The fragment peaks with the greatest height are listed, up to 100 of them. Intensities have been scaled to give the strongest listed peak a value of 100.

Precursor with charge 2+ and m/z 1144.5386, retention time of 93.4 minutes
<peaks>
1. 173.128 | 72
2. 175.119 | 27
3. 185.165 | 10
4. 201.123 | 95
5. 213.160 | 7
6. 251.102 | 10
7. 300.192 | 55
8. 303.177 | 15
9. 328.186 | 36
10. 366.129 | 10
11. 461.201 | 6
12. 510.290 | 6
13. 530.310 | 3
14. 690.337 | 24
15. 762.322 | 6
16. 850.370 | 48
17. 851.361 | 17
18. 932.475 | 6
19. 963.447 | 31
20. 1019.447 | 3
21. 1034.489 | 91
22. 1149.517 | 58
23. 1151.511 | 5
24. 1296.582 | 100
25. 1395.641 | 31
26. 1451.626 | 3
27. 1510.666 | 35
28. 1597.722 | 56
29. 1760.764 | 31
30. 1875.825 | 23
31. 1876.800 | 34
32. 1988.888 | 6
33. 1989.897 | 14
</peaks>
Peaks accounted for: 175.119 y1; 303.177 y2; 530.310 y4; 690.337 y5; 850.370 y6; 963.447 y7; 1034.489 y8; 1149.517 y9; 1296.582 y10; 1395.641 y11; 1510.666 y12; 1597.722 y13; 1760.764 y14; 1875.825 y15; 1988.888 y16; 201.123 b2; 300.192 b3; 510.290 b5-18; 173.128 a2; 185.165 internal-IV-28; 213.160 internal-IV; 251.102 internal-YS; 328.186 internal-VLD; 366.129 internal-DYS; 1989.897 y16 M+1
Best hit: SIVLDYSDVFDALC[+57.0215]C[+57.0215]NIQR
Reliability: 99%
Chemical formula: C98H154N26O33S2
Calculated mass: 2287.0613 Da
Precursor error: +0.6 ppm
Cleavages seen: 16 of 18
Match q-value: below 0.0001

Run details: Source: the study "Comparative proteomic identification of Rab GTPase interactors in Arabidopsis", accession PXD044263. Derived from Arabidopsis thaliana. Sample conditions: strain: Col-0; material: roots; treatment: naphthyl acetic acid; dose: 5 µM; time: 3 days after treatment (17 days growth); medium: 0.3x Murashige and Skoog, 1% sucrose, liquid; extract: anti-GFP co-immunoprecipitation of crosslinked microsomes. Digestion enzyme: trypsin. Instrument used: Q Exactive.